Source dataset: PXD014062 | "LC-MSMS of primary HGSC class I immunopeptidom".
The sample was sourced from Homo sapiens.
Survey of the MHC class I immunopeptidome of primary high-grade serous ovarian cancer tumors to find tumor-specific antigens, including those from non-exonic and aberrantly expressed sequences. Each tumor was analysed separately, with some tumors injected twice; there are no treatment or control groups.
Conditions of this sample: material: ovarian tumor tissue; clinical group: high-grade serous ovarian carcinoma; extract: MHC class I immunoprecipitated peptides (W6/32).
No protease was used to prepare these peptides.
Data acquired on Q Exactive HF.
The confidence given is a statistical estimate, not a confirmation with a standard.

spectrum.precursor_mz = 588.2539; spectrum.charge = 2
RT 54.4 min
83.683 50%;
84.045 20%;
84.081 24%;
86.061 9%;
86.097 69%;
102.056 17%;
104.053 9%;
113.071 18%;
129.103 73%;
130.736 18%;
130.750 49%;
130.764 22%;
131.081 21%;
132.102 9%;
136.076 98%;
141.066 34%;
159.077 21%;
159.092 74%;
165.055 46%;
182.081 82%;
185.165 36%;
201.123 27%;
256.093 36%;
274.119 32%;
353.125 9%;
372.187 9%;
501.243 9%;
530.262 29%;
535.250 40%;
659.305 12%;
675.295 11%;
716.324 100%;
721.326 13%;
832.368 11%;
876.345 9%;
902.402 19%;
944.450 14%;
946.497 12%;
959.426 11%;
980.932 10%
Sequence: GTDWGEKGYY
Conf.: secure
Chemical formula: C54H70N12O18
Precursor mass error: +0.1 ppm
Bond coverage: 6 of 9
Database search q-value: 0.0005
Source protein: Cathepsin F (CTSF, Q9UBX1)
Protein positions: 454-463
Species: Homo sapiens
Observed mass: 1174.493 Da
Residues the ladder does not order: G1-T2, K7-Y9
Fragment assignments: immonium E-H2O 84.045; immonium K-NH3 84.081; immonium E 102.056; a2 131.081; immonium Y 136.076; b2-H2O 141.066; b2 159.077; immonium W 159.092; y1 182.081; b3-H2O 256.093; int. GEKG 372.187; int. WGEK 501.243; y4 530.262; y5 659.305; y6 716.324; y7 902.402